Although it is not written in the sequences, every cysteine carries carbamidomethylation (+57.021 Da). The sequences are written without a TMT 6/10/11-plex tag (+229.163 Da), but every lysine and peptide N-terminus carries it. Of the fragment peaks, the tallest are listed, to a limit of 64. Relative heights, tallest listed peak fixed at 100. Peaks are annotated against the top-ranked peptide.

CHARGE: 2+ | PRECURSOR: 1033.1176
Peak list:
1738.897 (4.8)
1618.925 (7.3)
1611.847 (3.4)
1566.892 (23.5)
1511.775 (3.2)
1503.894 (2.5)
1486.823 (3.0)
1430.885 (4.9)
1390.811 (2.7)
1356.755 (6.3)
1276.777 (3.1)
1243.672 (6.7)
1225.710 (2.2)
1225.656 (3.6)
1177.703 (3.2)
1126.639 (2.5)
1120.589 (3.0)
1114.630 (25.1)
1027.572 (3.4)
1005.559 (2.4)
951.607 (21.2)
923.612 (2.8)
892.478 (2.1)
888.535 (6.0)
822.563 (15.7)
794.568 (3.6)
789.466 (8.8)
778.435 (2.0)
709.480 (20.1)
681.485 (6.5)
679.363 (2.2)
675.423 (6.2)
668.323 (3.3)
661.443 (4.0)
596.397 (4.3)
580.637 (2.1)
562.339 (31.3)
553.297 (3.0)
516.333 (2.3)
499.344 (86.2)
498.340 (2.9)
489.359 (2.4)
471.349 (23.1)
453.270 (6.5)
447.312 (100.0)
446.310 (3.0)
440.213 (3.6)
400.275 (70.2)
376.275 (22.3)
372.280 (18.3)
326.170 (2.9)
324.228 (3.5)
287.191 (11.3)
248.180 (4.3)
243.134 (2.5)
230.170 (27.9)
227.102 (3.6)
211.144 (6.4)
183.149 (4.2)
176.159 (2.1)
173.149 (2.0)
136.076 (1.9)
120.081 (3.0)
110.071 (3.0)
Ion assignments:
376.275,y_1 +K
447.312,y_2 +A
562.339,y_3 +N(deam)
675.423,y_4 +I
789.466,y_5 +N
888.535,y_6 +V
1114.630,y_8 +PE
1243.672,y_9 +E
1356.755,y_10 +I
1566.892,y_12 +PI
287.191,b_1 +G
400.275,b_2 +L
499.344,b_3 +V
596.397,b_4 +P
709.480,b_5 +I
822.563,b_6 +I
951.607,b_7 +E
1177.703,b_9 +PE
1276.777,b_10 +V
1390.811,b_11 +N
1503.894,b_12 +I
1618.925,b_13 +N(deam)
1225.656,y_9-H2O
372.280,a_2
471.349,a_3
681.485,a_5
794.568,a_6
923.612,a_7
183.149,int. PI-CO
211.144,int. PI
227.102,int. EP
243.134,int. IE
324.228,int. PII
326.170,int. PEV
440.213,int. PEVN
453.270,int. PIIE
553.297,int. PEVNI
668.323,int. PEVNIN(deam)
679.363,int. PIIEPE
230.170,cleaved tag
Assignment: GLVPIIEPEVNIN(deam)AK
Assignment confidence: 0.99
PTMs: deamidation on N13; Formula: C89[13C]8H163N19[15N]2O27; Backbone bonds with an ion: 13 of 14; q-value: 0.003; Precursor neutral mass: 2064.221 Da; Residues whose order the peaks leave open: P8-E9

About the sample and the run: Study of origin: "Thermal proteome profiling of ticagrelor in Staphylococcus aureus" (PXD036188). Sample origin: Staphylococcus aureus. Two-dimensional thermal proteome profiling (temperature and ticagrelor concentration) was used to find proteins whose stability or abundance changes when Staphylococcus aureus lysate or live cells are exposed to the antiplatelet drug ticagrelor. This was part of a study of drug combinations in Gram-positive bacteria, where ticagrelor synergised with cationic antibiotics. Sample conditions: tmt mix: ticagrelor doses and temperatures (2D thermal proteome profiling). Digestion enzyme: trypsin. MS/MS acquired on Q Exactive.